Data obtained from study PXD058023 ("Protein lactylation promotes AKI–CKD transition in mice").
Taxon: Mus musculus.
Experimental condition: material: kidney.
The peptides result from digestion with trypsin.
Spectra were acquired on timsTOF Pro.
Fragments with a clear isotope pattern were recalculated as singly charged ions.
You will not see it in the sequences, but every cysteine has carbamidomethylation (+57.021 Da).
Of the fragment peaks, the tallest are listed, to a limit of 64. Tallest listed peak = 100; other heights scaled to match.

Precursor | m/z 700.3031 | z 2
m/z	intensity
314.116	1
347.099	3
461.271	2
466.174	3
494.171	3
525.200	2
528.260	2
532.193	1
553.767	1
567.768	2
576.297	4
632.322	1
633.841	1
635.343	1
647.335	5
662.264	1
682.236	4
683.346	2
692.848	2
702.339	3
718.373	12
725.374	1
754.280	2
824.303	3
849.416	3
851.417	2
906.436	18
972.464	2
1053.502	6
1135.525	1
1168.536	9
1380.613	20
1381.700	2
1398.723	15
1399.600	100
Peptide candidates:
  CADFGMAADK[Lactyl]NK 90%
Chemical formula: C57H90N16O21S2; Monoisotopic mass: 1398.5908 Da; Precursor mass error: +0.6 ppm; Explained intensity: 73%; Bonds covered: 8 of 11; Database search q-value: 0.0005; Source protein: Propionyl-CoA carboxylase beta chain, mitochondrial (Pccb, Q99MN9); Protein positions: 92-103; Taxon: Mus musculus; Precursor neutral mass: 1398.592 Da
Interpreted peaks: b3 347.10; y3 461.27; a4 466.17; b4 494.17; y4 576.30; y5 647.34; b6 682.24; y6 718.37; b8 824.30; y7 849.42; y8 906.44; y9 1053.50; y10 1168.54; precursor 1399.60